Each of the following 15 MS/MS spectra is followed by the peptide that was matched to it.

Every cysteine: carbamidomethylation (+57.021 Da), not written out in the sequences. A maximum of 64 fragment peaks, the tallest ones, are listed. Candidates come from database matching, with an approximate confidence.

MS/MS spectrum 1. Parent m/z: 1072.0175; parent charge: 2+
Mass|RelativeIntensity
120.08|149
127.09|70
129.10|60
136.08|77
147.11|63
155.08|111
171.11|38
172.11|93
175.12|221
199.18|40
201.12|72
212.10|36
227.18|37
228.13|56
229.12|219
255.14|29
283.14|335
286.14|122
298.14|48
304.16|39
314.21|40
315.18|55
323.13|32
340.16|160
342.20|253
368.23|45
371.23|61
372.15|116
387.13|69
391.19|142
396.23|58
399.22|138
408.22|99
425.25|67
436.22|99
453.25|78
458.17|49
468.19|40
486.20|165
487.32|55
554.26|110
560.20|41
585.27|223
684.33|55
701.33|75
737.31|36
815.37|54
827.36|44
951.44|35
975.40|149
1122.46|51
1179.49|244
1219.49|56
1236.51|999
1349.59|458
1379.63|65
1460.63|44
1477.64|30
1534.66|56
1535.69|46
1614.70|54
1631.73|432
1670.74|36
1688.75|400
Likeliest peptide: IDILGPGQIGGFCNFYSER (near certain, 99%)
Chemical formula: C96H143N25O29S | Monoisotopic mass: 2142.0204 Da | Share of listed intensity explained: 75% | Bond coverage: 16 of 18 | From protein: EGF domain-specific O-linked N-acetylglucosamine transferase (LOC118273456, A0A9R0ENA2) | Species: Spodoptera frugiperda
Marked peaks:
* 1236.51 = y10+
* 1349.59 = y11+
* 1631.73 = y14+
* 1688.75 = y15+
* 283.14 = internal PGQ
* 342.20 = b3+
* 1179.49 = y9+
* 175.12 = y1+
* 229.12 = b2+
* 340.16 = internal GPGQ
* 975.40 = y7+
* 120.08 = Imm-F
* 391.19 = y3+
* 399.22 = internal DILG
* 155.08 = internal GP
* 554.26 = y4+
* 453.25 = internal PGQIG
* 136.08 = Imm-Y
* 701.33 = y5+
* 201.12 = a2+
* 127.09 = internal GP-CO
* 396.23 = internal PGQI
* 228.13 = internal IGG
* 1534.66 = y13+
* 1219.49 = y10-NH3+
* 815.37 = y6+
* 1614.70 = y14-NH3+
* 1122.46 = y8+
* 1535.69 = y13+ 13C
* 1460.63 = y12-NH3+
* 314.21 = a3+
* 199.18 = internal IL-CO
* 304.16 = y2+
* 171.11 = internal LG
* 227.18 = internal IL
* 1670.74 = y15-H2O+
* 212.10 = internal GPG

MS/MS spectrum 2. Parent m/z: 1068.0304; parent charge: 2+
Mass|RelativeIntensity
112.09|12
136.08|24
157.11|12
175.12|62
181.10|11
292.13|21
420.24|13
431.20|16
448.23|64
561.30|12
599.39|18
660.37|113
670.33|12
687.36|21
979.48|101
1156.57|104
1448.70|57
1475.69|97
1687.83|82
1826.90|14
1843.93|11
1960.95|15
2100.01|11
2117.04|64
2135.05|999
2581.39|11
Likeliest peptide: YQRPAAPSLGDFGDVLGSER (very likely, 90%)
Chemical formula: C93H143N27O31 | Monoisotopic mass: 2134.0443 Da | Share of listed intensity explained: 93% | Bond coverage: 8 of 19
Marked peaks:
* 2135.05 = precursor+
* 660.37 = y6+
* 1156.57 = b11+
* 979.48 = y9+
* 1475.69 = b14+
* 1687.83 = b16+
* 448.23 = b3+
* 175.12 = y1+
* 1448.70 = y14+
* 136.08 = Imm-Y
* 687.36 = b6+
* 292.13 = b2+
* 1960.95 = b19+
* 1826.90 = y18-NH3+
* 420.24 = a3+
* 670.33 = b6-NH3+
* 112.09 = Imm-R-NH3
* 157.11 = y1-H2O+
* 561.30 = y5+
* 1843.93 = y18+

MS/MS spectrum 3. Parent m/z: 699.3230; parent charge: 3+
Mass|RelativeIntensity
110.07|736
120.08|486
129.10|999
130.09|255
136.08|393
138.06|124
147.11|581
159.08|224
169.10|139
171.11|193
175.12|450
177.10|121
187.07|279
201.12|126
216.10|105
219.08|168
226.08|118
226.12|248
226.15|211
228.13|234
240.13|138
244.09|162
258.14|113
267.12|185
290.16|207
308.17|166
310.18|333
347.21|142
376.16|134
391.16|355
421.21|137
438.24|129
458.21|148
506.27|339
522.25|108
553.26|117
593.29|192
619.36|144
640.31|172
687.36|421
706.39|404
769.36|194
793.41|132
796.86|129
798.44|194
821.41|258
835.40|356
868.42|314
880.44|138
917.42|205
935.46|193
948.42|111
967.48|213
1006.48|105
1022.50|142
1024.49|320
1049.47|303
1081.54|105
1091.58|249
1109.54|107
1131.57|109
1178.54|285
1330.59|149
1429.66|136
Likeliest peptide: VSAM[Oxidation]VYVSGHTECINAGER (very likely, 90%)
Chemical formula: C86H138N26O31S2 | Monoisotopic mass: 2094.9463 Da | Share of listed intensity explained: 21% | Bond coverage: 7 of 18
Marked peaks:
* 110.07 = Imm-H
* 175.12 = y1+
* 136.08 = Imm-Y
* 835.40 = b8-H2O+
* 1049.47 = y9+
* 1330.59 = y12+
* 169.10 = b2-H2O+
* 240.13 = b3-H2O+
* 1429.66 = y13+
* 796.86 = y14++
* 258.14 = b3+
* 948.42 = y8+

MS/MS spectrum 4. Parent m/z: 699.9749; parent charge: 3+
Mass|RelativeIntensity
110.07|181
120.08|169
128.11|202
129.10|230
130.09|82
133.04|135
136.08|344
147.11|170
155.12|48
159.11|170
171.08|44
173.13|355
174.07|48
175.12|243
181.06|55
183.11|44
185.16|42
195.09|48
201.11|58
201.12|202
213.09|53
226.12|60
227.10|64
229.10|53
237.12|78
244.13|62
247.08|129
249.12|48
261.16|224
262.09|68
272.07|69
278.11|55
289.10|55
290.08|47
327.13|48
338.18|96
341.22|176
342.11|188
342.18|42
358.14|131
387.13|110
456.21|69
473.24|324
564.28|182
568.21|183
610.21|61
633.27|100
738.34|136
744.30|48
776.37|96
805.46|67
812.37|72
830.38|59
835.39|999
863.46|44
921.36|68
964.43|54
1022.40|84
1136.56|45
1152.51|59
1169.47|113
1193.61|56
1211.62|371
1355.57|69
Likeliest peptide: VTYNAGHSVFTCQCPDNK (near certain, 99%)
Chemical formula: C88H132N26O30S2 | Monoisotopic mass: 2096.9044 Da | Share of listed intensity explained: 41% | Bond coverage: 10 of 17
Marked peaks:
* 173.13 = a2+
* 136.08 = Imm-Y
* 473.24 = y4+
* 129.10 = y1-H2O+
* 261.16 = y2+
* 201.12 = b2+
* 110.07 = Imm-H
* 147.11 = y1+
* 120.08 = Imm-F
* 133.04 = Imm-C(cam)
* 1169.47 = y9+
* 633.27 = y5+
* 1022.40 = y8+
* 130.09 = y1-NH3+
* 237.12 = y4++
* 812.37 = b8-H2O+
* 1355.57 = y11+
* 456.21 = y4-NH3+
* 921.36 = y7+
* 244.13 = y2-NH3+
* 830.38 = b8+
* 744.30 = y6-NH3+
* 327.13 = internal PDN
* 183.11 = b2-H2O+

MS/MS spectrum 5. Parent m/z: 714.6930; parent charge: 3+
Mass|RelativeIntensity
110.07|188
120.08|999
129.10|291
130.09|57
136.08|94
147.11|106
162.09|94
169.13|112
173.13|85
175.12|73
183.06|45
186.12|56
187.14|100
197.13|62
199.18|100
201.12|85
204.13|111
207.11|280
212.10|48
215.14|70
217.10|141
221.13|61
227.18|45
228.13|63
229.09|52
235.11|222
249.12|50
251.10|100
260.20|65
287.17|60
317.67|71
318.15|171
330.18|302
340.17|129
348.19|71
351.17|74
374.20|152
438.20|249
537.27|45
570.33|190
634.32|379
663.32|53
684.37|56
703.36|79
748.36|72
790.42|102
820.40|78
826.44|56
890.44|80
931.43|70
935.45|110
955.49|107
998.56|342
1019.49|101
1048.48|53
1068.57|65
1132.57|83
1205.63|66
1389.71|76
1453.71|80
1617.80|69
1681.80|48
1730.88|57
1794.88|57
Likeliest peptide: FSLLNNPSHLEAANPVSM[Oxidation]GK (near certain, 99%)
Chemical formula: C93H148N26O30S | Monoisotopic mass: 2141.0575 Da | Share of listed intensity explained: 75% | Bond coverage: 14 of 19
Marked peaks:
* 120.08 = Imm-F
* 634.32 = y6+
* 330.18 = b3-H2O+
* 129.10 = y1-H2O+
* 207.11 = a2+
* 438.20 = y4+
* 235.11 = b2+
* 570.33 = y6-CH4SO+
* 110.07 = Imm-H
* 374.20 = y4-CH4SO+
* 217.10 = b2-H2O+
* 169.13 = internal PV-CO
* 204.13 = y2+
* 955.49 = y10-CH4SO+
* 147.11 = y1+
* 1019.49 = y10+
* 199.18 = internal LL-CO
* 173.13 = internal SL-CO
* 201.12 = internal SL
* 1132.57 = y11+
* 1453.71 = y14+
* 890.44 = y9+
* 1389.71 = y14-CH4SO+
* 351.17 = y3+
* 748.36 = y7+
* 317.67 = y6++
* 348.19 = b3+
* 1617.80 = y16-CH4SO+
* 1205.63 = y12-CH4SO+
* 1068.57 = y11-CH4SO+
* 228.13 = internal LN
* 197.13 = internal PV
* 287.17 = y3-CH4SO+
* 1730.88 = y17-CH4SO+
* 1794.88 = y17+
* 130.09 = y1-NH3+
* 186.12 = y2-H2O+
* 826.44 = y9-CH4SO+
* 684.37 = y7-CH4SO+
* 229.09 = internal NN
* 212.10 = internal NP
* 1681.80 = y16+
* 537.27 = y5+
* 227.18 = internal LL

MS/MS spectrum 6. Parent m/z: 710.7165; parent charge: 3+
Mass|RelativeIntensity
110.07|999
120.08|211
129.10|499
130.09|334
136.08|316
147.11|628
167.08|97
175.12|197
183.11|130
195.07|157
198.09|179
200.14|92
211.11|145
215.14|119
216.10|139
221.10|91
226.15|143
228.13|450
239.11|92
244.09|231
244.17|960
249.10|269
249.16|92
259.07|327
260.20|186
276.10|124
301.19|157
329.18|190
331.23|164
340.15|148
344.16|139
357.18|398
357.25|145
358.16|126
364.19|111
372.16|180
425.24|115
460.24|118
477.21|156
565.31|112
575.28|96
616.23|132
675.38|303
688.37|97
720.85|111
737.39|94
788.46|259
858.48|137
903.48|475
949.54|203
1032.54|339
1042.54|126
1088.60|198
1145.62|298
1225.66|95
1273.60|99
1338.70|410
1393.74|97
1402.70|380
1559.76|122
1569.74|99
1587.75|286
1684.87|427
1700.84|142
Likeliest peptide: GTGLVHTAPAHGPEDFLVALK (near certain, 99%)
Chemical formula: C97H152N26O28 | Monoisotopic mass: 2129.1269 Da | Share of listed intensity explained: 41% | Bond coverage: 12 of 20
Marked peaks:
* 110.07 = Imm-H
* 147.11 = y1+
* 129.10 = y1-H2O+
* 1684.87 = y16-H2O+
* 130.09 = y1-NH3+
* 1587.75 = b16+
* 788.46 = y7-NH3+
* 120.08 = Imm-F
* 1088.60 = y10+
* 329.18 = b4+
* 260.20 = y2+
* 198.09 = b3-H2O+
* 331.23 = y3+
* 301.19 = a4+
* 1700.84 = b17+
* 216.10 = b3+
* 1042.54 = b11+
* 1559.76 = a16+
* 565.31 = b6+
* 720.85 = b15++
* 1569.74 = b16-H2O+
* 688.37 = y13-H2O++
* 1393.74 = y13+
* 1225.66 = y11+
* 737.39 = b8+

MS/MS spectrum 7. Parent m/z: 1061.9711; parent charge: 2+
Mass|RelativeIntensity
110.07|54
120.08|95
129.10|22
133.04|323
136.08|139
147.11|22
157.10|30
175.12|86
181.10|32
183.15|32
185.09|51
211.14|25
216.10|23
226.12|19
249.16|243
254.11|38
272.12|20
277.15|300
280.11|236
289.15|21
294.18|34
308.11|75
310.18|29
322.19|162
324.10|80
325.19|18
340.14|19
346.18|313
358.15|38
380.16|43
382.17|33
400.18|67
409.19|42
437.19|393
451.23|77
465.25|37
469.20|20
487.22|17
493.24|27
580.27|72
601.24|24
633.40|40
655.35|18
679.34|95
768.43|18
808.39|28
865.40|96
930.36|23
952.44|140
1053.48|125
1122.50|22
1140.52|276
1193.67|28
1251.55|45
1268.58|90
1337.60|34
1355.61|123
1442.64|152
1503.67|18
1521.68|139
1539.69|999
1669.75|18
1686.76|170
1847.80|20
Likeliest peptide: IYCFPSSQSTSGEVEEFR (near certain, 99%)
Chemical formula: C92H135N23O33S | Monoisotopic mass: 2121.9313 Da | Share of listed intensity explained: 83% | Bond coverage: 16 of 17
Marked peaks:
* 1539.69 = y14+
* 437.19 = b3+
* 133.04 = Imm-C(cam)
* 277.15 = b2+
* 1140.52 = y10+
* 249.16 = a2+
* 280.11 = internal CF-CO
* 1686.76 = y15+
* 322.19 = y2+
* 1442.64 = y13+
* 952.44 = y8+
* 136.08 = Imm-Y
* 1521.68 = y14-H2O+
* 1053.48 = y9+
* 1355.61 = y12+
* 865.40 = y7+
* 679.34 = y5+
* 120.08 = Imm-F
* 1268.58 = y11+
* 175.12 = y1+
* 324.10 = internal YC
* 451.23 = y3+
* 308.11 = internal CF
* 580.27 = y4+
* 400.18 = internal PSSQ
* 185.09 = internal PS
* 1251.55 = y11-NH3+
* 409.19 = a3+
* 254.11 = internal PSS-H2O
* 1337.60 = y12-H2O+
* 157.10 = internal PS-CO
* 808.39 = y6+
* 216.10 = internal SQ
* 1122.50 = y10-H2O+
* 272.12 = internal PSS
* 487.22 = internal PSSQS

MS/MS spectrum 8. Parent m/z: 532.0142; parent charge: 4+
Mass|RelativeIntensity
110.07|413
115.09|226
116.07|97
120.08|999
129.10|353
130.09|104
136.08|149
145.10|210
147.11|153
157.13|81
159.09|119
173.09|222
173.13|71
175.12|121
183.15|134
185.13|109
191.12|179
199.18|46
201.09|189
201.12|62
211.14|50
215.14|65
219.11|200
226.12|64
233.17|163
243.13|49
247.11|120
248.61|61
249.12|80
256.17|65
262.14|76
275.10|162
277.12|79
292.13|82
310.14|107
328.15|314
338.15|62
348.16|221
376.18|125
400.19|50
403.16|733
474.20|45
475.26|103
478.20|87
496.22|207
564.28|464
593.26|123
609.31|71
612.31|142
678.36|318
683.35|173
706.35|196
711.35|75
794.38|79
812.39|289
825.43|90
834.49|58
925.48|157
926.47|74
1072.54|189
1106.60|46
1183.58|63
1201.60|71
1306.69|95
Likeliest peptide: HKDDPLFAEFIEAHVNDK (near certain, 99%)
Chemical formula: C96H141N25O30 | Monoisotopic mass: 2124.0276 Da | Share of listed intensity explained: 46% | Bond coverage: 12 of 17
Marked peaks:
* 120.08 = Imm-F
* 110.07 = Imm-H
* 129.10 = y1-H2O+
* 678.36 = a6+
* 812.39 = y7+
* 348.16 = internal FAE
* 496.22 = b4+
* 706.35 = b6+
* 1072.54 = y9+
* 683.35 = y6+
* 925.48 = y8+
* 147.11 = y1+
* 612.31 = y5+
* 376.18 = y3+
* 593.26 = b5+
* 130.09 = y1-NH3+
* 475.26 = y4+
* 478.20 = b4-H2O+
* 794.38 = y7-H2O+
* 262.14 = y2+
* 926.47 = y8+ 13C
* 338.15 = internal EAH
* 248.61 = b4++

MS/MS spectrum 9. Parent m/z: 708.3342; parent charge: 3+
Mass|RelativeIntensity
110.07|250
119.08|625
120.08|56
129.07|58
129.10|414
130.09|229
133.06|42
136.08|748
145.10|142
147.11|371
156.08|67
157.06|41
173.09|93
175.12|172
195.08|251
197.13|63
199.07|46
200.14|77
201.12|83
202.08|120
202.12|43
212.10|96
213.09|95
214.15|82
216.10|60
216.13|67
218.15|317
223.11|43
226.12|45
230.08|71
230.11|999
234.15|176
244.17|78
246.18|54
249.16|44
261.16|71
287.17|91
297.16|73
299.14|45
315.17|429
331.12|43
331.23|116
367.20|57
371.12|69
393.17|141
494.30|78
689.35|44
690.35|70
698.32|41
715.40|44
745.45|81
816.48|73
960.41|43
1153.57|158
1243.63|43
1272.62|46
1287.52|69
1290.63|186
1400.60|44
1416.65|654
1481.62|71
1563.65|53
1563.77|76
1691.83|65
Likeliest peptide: TQSDGASSVHSQEDSLYIAK (very likely, 90%)
Chemical formula: C88H139N25O36 | Monoisotopic mass: 2121.9815 Da | Share of listed intensity explained: 50% | Bond coverage: 9 of 19
Marked peaks:
* 230.11 = b2+
* 136.08 = Imm-Y
* 129.10 = y1-H2O+
* 147.11 = y1+
* 218.15 = y2+
* 110.07 = Imm-H
* 130.09 = y1-NH3+
* 1290.63 = y11+
* 1153.57 = y10+
* 331.23 = y3+
* 212.10 = b2-H2O+
* 213.09 = b2-NH3+
* 201.12 = y2-NH3+
* 494.30 = y4+
* 200.14 = y2-H2O+
* 1563.77 = y14+
* 1691.83 = y16+
* 216.10 = internal QS
* 129.07 = internal GA
* 1272.62 = y11-H2O+
* 299.14 = b3-H2O+
* 331.12 = internal QSD
* 202.12 = a2+

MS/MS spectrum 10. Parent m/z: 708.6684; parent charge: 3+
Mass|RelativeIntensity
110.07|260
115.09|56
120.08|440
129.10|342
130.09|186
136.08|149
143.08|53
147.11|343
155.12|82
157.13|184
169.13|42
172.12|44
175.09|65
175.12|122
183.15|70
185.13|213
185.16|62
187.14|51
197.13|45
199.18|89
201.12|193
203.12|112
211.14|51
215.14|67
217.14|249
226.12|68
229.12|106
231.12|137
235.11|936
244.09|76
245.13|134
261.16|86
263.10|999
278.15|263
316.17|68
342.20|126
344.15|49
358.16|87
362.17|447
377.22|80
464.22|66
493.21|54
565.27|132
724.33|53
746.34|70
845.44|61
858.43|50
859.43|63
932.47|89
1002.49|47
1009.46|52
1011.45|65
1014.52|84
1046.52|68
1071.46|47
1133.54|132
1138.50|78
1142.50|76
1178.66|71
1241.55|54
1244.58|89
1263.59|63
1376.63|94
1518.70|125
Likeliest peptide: DFVMIAADQSNSHSIMVMK (near certain, 99%)
Chemical formula: C90H146N24O29S3 | Monoisotopic mass: 2122.9850 Da | Share of listed intensity explained: 72% | Bond coverage: 12 of 18
Marked peaks:
* 263.10 = b2+
* 235.11 = a2+
* 362.17 = b3+
* 120.08 = Imm-F
* 147.11 = y1+
* 129.10 = y1-H2O+
* 278.15 = y2+
* 110.07 = Imm-H
* 217.14 = internal MI-CO
* 185.13 = internal IA
* 201.12 = internal SI
* 130.09 = y1-NH3+
* 157.13 = internal IA-CO
* 231.12 = internal VM
* 245.13 = internal MI
* 1133.54 = y10+
* 1518.70 = y14+
* 203.12 = internal VM-CO
* 1376.63 = y12+
* 932.47 = y8+
* 1244.58 = y11-NH3+
* 377.22 = y3+
* 244.09 = internal DQ
* 316.17 = internal MIA
* 1046.52 = y9+
* 845.44 = y7+
* 115.09 = internal AA-CO
* 493.21 = b4+
* 143.08 = internal AA

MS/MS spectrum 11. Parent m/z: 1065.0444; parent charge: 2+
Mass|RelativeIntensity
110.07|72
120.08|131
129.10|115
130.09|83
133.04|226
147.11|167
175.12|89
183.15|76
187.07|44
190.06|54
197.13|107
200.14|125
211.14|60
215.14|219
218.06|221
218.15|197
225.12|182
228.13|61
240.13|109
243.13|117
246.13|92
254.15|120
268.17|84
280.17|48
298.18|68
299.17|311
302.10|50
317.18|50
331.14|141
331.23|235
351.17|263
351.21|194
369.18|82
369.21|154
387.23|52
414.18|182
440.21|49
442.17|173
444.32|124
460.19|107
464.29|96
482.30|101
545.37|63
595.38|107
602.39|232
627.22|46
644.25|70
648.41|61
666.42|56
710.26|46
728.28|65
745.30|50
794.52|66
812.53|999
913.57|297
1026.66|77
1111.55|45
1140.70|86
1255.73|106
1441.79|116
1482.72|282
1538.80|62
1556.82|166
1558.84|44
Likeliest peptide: ELGCLDGEDNLTPLGTILAK (near certain, 99%)
Chemical formula: C91H153N23O33S | Monoisotopic mass: 2128.0722 Da | Share of listed intensity explained: 66% | Bond coverage: 15 of 19
Marked peaks:
* 812.53 = y8+
* 913.57 = y9+
* 331.23 = y3+
* 602.39 = y6+
* 133.04 = Imm-C(cam)
* 218.06 = internal GC
* 215.14 = a2+
* 218.15 = y2+
* 225.12 = b2-H2O+
* 442.17 = b4-H2O+
* 147.11 = y1+
* 1556.82 = y15+
* 369.21 = internal TPLG
* 331.14 = internal LGC
* 200.14 = y2-H2O+
* 444.32 = y4+
* 243.13 = b2+
* 1441.79 = y14+
* 129.10 = y1-H2O+
* 460.19 = b4+
* 595.38 = internal PLGTIL
* 1255.73 = y12+
* 482.30 = internal PLGTI
* 1140.70 = y11+
* 268.17 = internal PLG
* 130.09 = y1-NH3+
* 1026.66 = y10+
* 183.15 = internal PL-CO
* 794.52 = y8-H2O+
* 545.37 = y5+
* 1538.80 = y15-H2O+
* 228.13 = internal NL
* 211.14 = internal PL
* 190.06 = internal GC-CO
* 302.10 = internal DGE
* 187.07 = internal GE

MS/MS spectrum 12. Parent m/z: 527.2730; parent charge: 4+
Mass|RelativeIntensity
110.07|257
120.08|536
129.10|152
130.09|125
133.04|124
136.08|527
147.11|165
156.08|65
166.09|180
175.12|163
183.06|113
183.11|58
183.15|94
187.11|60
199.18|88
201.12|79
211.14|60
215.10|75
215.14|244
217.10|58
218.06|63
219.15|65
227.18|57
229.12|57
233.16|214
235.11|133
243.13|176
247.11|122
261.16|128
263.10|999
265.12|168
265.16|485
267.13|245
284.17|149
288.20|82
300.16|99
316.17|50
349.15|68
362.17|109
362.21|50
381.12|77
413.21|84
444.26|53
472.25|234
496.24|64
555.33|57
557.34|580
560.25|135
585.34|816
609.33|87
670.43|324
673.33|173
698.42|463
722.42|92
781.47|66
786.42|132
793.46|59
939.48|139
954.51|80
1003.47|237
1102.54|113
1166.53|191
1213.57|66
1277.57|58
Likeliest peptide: LRDSLILEYGCLLM[Oxidation]EHK (near certain, 99%)
Chemical formula: C92H152N24O28S2 | Monoisotopic mass: 2105.0649 Da | Share of listed intensity explained: 49% | Bond coverage: 11 of 16 | From protein: Nuclear pore complex protein Nup85 (LOC118263953, A0A9R0CX24) | Species: Spodoptera frugiperda
Marked peaks:
* 585.34 = b5+
* 557.34 = a5+
* 136.08 = Imm-Y
* 698.42 = b6+
* 670.43 = a6+
* 110.07 = Imm-H
* 1003.47 = y8+
* 472.25 = b4+
* 1166.53 = y9+
* 673.33 = y5+
* 147.11 = y1+
* 129.10 = y1-H2O+
* 284.17 = y2+
* 939.48 = y8-CH4SO+
* 560.25 = y4+
* 786.42 = y6+
* 130.09 = y1-NH3+
* 133.04 = Imm-C(cam)
* 1102.54 = y9-CH4SO+
* 722.42 = y6-CH4SO+
* 609.33 = y5-CH4SO+
* 413.21 = y3+
* 381.12 = internal YGC
* 1277.57 = y10-H2O+
* 444.26 = a4+

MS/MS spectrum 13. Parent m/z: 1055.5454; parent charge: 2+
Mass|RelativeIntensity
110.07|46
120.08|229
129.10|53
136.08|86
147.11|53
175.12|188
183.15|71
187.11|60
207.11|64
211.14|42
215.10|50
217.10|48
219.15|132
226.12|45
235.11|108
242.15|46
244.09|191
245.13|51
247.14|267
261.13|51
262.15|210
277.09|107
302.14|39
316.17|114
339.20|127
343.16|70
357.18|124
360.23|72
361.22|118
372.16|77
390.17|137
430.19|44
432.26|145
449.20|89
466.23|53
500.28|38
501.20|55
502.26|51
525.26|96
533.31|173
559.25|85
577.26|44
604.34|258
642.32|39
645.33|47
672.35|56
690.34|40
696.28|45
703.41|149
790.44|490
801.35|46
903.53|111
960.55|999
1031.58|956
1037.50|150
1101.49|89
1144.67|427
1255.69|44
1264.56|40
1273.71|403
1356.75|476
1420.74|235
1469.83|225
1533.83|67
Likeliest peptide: FSVDQLM[Oxidation]ELAGLSVATAVSR (near certain, 99%)
Chemical formula: C91H152N24O31S | Monoisotopic mass: 2109.0776 Da | Share of listed intensity explained: 81% | Bond coverage: 17 of 19
Marked peaks:
* 960.55 = y10+
* 1031.58 = y11+
* 790.44 = y8+
* 1356.75 = y14-CH4SO+
* 1144.67 = y12+
* 1273.71 = y13+
* 604.34 = y6+
* 1420.74 = y14+
* 120.08 = Imm-F
* 1469.83 = y15-CH4SO+
* 262.15 = y2+
* 244.09 = internal DQ
* 175.12 = y1+
* 533.31 = y5+
* 703.41 = y7+
* 432.26 = y4+
* 390.17 = internal LM[Oxidation]E
* 357.18 = internal DQL
* 361.22 = y3+
* 316.17 = b3-H2O+
* 903.53 = y9+
* 235.11 = b2+
* 277.09 = internal M[Oxidation]E
* 449.20 = b4+
* 559.25 = b5-H2O+
* 372.16 = internal LM[Oxidation]E-H2O
* 343.16 = internal VDQ
* 1533.83 = y15+
* 207.11 = a2+
* 187.11 = internal SV
* 245.13 = y2-NH3+
* 261.13 = internal LM[Oxidation]
* 215.10 = internal VD
* 217.10 = b2-H2O+
* 242.15 = internal QL
* 430.19 = internal SVDQ
* 577.26 = b5+
* 1255.69 = y13-H2O+
* 690.34 = b6+
* 302.14 = internal SVD

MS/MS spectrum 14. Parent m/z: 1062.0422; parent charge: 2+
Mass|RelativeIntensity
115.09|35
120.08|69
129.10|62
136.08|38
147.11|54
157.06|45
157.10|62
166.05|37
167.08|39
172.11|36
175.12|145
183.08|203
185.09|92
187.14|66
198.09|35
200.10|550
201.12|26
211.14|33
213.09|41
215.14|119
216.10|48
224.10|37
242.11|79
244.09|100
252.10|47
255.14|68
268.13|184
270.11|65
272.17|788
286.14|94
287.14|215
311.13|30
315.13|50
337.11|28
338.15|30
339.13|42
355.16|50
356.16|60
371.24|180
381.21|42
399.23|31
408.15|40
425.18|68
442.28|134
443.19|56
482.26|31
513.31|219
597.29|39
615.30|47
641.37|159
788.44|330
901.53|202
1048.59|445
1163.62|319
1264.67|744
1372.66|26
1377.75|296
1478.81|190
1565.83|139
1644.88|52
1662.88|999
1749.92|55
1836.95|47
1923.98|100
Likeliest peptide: AQSSSPSTLTDFLFQAAVPR (near certain, 99%)
Chemical formula: C94H147N25O31 | Monoisotopic mass: 2122.0695 Da | Share of listed intensity explained: 87% | Bond coverage: 18 of 19
Marked peaks:
* 1662.88 = y15+
* 272.17 = y2+
* 1264.67 = y11+
* 200.10 = b2+
* 1048.59 = y9+
* 788.44 = y7+
* 1163.62 = y10+
* 1377.75 = y12+
* 513.31 = y5+
* 287.14 = b3+
* 183.08 = b2-NH3+
* 901.53 = y8+
* 1478.81 = y13+
* 268.13 = internal PST-H2O
* 371.24 = y3+
* 641.37 = y6+
* 175.12 = y1+
* 1565.83 = y14+
* 442.28 = y4+
* 215.14 = internal TL
* 1923.98 = y18+
* 286.14 = internal PST
* 185.09 = internal SP
* 120.08 = Imm-F
* 255.14 = y2-NH3+
* 187.14 = internal TL-CO
* 270.11 = b3-NH3+
* 157.10 = internal SP-CO
* 356.16 = b4-H2O+
* 443.19 = b5-H2O+
* 1749.92 = y16+
* 1644.88 = y15-H2O+
* 216.10 = internal QS
* 1836.95 = y17+
* 615.30 = internal PSTLTD
* 167.08 = internal SP-H2O
* 172.11 = a2+
* 198.09 = internal QS-H2O
* 399.23 = internal PSTL

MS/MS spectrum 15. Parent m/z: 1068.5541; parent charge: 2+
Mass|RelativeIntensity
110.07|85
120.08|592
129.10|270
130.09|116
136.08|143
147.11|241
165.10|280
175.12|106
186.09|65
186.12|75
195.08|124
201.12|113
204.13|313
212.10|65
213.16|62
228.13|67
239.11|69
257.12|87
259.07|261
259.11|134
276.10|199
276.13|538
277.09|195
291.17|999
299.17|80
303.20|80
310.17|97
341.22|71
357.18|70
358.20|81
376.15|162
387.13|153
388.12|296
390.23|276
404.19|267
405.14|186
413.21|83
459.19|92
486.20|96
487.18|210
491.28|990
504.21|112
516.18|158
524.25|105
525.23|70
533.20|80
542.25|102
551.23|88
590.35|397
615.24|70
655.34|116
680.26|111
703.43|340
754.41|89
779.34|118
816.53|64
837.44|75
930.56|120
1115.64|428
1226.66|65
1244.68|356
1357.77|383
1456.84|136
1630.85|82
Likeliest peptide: FQQM[Oxidation]EVLEGQNILVTVSGK (near certain, 99%)
Chemical formula: C93H154N24O31S | Monoisotopic mass: 2135.0933 Da | Share of listed intensity explained: 76% | Bond coverage: 15 of 18
Marked peaks:
* 291.17 = y3+
* 491.28 = y5+
* 120.08 = Imm-F
* 276.13 = b2+
* 1115.64 = y11+
* 590.35 = y6+
* 1357.77 = y13+
* 1244.68 = y12+
* 703.43 = y7+
* 204.13 = y2+
* 390.23 = y4+
* 129.10 = y1-H2O+
* 404.19 = b3+
* 259.07 = internal M[Oxidation]E-H2O
* 147.11 = y1+
* 276.10 = internal QM[Oxidation]
* 277.09 = internal M[Oxidation]E
* 405.14 = internal QM[Oxidation]E
* 376.15 = internal M[Oxidation]EV
* 387.13 = internal QM[Oxidation]E-H2O
* 1456.84 = y14+
* 259.11 = b2-NH3+
* 930.56 = y9+
* 779.34 = b6+
* 130.09 = y1-NH3+
* 201.12 = internal VT
* 504.21 = internal QM[Oxidation]EV
* 680.26 = b5+
* 551.23 = b4+
* 257.12 = internal QQ
* 413.21 = internal GQNI
* 533.20 = internal QQM[Oxidation]E
* 186.12 = y2-H2O+
* 341.22 = internal NIL
* 228.13 = internal NI
* 186.09 = internal GQ
* 1226.66 = y12-H2O+
* 213.16 = internal VL

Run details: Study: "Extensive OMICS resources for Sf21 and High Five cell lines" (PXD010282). Organisms in this study: Spodoptera frugiperda and Trichoplusia ni. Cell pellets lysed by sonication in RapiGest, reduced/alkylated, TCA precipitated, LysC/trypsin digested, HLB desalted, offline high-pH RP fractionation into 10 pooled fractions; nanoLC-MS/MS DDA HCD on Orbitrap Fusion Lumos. Digestion of the proteins employed trypsin. Fragments with a clear isotope pattern were recalculated as singly charged ions.